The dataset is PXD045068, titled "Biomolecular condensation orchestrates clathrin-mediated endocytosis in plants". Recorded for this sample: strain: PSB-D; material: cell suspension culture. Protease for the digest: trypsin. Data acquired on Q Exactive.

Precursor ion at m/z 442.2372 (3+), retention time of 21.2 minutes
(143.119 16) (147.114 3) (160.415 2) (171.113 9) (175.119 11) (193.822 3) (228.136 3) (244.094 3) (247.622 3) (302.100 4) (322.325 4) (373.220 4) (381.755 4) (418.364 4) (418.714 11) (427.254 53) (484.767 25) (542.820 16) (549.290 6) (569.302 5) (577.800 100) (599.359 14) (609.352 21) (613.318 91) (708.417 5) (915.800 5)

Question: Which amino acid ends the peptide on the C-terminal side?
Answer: Arginine, symbol R.

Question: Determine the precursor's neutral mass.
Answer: Taking the proton mass 1.00728 off the m/z and then multiplying by 3 gives 1323.690 Da.

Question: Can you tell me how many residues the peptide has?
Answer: 13 residues long.

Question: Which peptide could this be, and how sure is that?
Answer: VAGEDGAVPRPTR
Chance of being right: 0.99

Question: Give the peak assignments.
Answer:
- 175.119: y1
- 373.220: y3
- 427.254: y8++
- 484.767: y9++
- 549.290: y10++
- 577.800: y11++
- 613.318: y12++
- 171.113: b2
- 228.136: b3
- 609.352: y5-NH3
- 708.417: y6-NH3
- 143.119: a2
- 244.094: DGA internal
- 302.100: GED internal

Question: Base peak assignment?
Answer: The signal at m/z 577.800 is annotated y11++: the last 11 residues (GEDGAVPRPTR), charge 2+.

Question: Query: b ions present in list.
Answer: b2 and b3.

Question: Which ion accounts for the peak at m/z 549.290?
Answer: The peak at m/z 549.290 is y10++: the last 10 residues (EDGAVPRPTR), charge 2+.

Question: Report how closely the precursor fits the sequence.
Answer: The calculated m/z is 442.2371, so the error is +0.2 ppm.